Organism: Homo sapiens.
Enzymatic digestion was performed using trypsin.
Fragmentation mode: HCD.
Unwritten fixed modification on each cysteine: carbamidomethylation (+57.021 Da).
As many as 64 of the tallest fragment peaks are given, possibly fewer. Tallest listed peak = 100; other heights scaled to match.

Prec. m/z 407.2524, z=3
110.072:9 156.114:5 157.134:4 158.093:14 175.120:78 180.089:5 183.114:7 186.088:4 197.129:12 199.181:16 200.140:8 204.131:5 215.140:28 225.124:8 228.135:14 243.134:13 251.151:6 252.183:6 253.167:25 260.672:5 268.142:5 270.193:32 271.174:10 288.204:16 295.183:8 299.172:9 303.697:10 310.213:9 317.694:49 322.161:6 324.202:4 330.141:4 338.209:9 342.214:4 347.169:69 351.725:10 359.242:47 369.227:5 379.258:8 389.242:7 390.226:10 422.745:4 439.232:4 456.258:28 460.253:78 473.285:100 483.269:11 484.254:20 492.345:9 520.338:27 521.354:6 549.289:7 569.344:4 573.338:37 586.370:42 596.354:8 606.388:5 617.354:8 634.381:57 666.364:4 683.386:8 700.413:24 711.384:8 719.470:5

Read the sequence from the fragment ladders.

Precursor m/z 407.2524, charge 3+, neutral mass 1218.735 Da.

y-ion series, C-terminus onward, starting at 19.018 (water plus a proton):
y1 175.120: +156.102 = R
y2 288.204: +113.084 = L/I
y3 359.242: +71.038 = A
y4 473.285: +114.043 = N
y5 586.370: +113.085 = L/I
y6 700.413: +114.043 = N
What remains between the final y ion and the whole peptide (MH+)? 519.33 = an unresolved gap

b ladder from the N-terminus, baseline proton = 1.007:
b2 270.193: +269.186 = a gap that could be L/I + R
b4 520.338: +250.145 = a gap that could be H + L/I
b5 634.381: +114.043 = N

Combined: <269.186><250.145>NLNALR. These steps give only the mass of each gap. L stands for leucine or isoleucine, which have the same mass.

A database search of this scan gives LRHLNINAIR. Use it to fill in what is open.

269.186 Da is LR, whose residues add up to 269.185.
250.145 Da is HL, whose residues add up to 250.143.
Whole peptide: calculated 1218.731 Da, measured 1218.735.

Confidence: confident, 99%
Marked peaks: 473.29 [y4+], 175.12 [y1+], 634.38 [b5+], 317.69 [b5++], 359.24 [y3+], 586.37 [y5+], 270.19 [b2+], 456.26 [y4-NH3+], 520.34 [b4+], 253.17 [b2-NH3+], 700.41 [y6+], 288.20 [y2+], 228.14 [int. LN], 158.09 [y1-NH3+], 271.17 [y2-NH3+], 390.23 [b3-NH3+], 299.17 [int. INA], 492.35 [a4+], 110.07 [immonium H], 200.14 [int. LN-CO], 379.26 [a3+], 683.39 [y6-NH3+], 617.35 [b5-NH3+], 389.24 [b3-H2O+], 251.15 [int. HL], 252.18 [b2-H2O+], 606.39 [a5+], 204.13 [b3++], 260.67 [b4++], 422.75 [b7-NH3++], 186.09 [int. NA], 342.21 [y3-NH3+], 569.34 [y5-NH3+]